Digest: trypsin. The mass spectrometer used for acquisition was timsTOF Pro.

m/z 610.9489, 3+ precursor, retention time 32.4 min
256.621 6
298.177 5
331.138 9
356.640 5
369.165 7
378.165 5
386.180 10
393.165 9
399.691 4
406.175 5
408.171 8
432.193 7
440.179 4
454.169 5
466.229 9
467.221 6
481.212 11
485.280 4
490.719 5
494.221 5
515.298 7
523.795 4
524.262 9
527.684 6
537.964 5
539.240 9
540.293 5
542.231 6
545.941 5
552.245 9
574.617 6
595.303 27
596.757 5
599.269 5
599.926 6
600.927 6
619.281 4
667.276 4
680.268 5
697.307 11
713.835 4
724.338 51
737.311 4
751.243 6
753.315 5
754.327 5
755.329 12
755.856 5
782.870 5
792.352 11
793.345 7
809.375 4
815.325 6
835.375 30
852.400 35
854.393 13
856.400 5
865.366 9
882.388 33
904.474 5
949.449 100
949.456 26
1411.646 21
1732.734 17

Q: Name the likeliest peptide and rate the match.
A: C(+57.02)AVAHASGQPQEC(+57.02)IFR
Match confidence: secure, 99%
Other candidates: none found

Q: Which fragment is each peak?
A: 331.138 (b3); 466.229 (y7-H2O^2+); 481.212 (b10-H2O^2+); 539.240 (b5); 595.303 (y4); 697.307 (b7); 724.338 (y5); 754.327 (b8); 755.329 (b14^2+); 835.375 (y6-NH3); 852.400 (y6); 854.393 (a9); 865.366 (b9-NH3); 882.388 (b9); 949.456 (y7); 1411.646 (y12-H2O)

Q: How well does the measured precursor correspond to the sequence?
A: Theoretical m/z 610.9507; mass error -2.9 ppm.

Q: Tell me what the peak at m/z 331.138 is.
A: Ion: b3. m/z: 331.138. Corresponds to the first 3 residues (CAV), charge 1+.